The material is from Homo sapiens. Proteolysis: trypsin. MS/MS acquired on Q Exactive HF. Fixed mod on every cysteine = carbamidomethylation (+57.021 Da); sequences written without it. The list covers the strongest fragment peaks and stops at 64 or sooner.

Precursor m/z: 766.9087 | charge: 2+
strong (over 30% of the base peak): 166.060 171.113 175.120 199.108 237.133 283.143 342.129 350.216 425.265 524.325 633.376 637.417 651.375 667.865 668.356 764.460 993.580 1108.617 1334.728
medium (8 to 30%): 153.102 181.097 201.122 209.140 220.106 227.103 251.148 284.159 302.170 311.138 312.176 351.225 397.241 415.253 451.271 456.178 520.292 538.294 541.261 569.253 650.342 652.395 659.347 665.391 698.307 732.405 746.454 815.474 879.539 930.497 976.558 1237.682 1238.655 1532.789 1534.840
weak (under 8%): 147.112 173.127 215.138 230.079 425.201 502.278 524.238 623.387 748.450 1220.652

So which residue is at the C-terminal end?
Arginine [R].

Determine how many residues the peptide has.
13 amino acid residues.

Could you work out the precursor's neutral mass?
The m/z less the proton mass (1.00728), all multiplied by 2, is 1531.803 Da.

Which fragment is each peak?
* 175.12 = y1 +R
* 312.18 = y2 +H
* 425.27 = y3 +L
* 524.33 = y4 +V
* 637.42 = y5 +I
* 879.54 = y7 +LE
* 993.58 = y8 +N
* 1108.62 = y9 +D
* 1334.73 = y11 +PE
* 667.87 = y11++
* 199.11 = b2 +PT
* 425.20 = b4 +PE
* 748.45 = y6-H2O
* 976.56 = y8-NH3
* 659.35 = y11-NH3++
* 181.10 = b2-H2O
* 171.11 = a2
* 227.10 = internal-PE
* 230.08 = internal-DN
* 342.13 = internal-PED

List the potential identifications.
PTPEDNLEIVLHR 0.99

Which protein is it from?
Glycodelin (PAEP, P09466), residues 66 to 78.

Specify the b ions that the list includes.
b2 and b4.

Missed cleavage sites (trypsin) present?
None.

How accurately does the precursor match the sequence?
The calculated m/z is 766.9070, so the error is +2.2 ppm.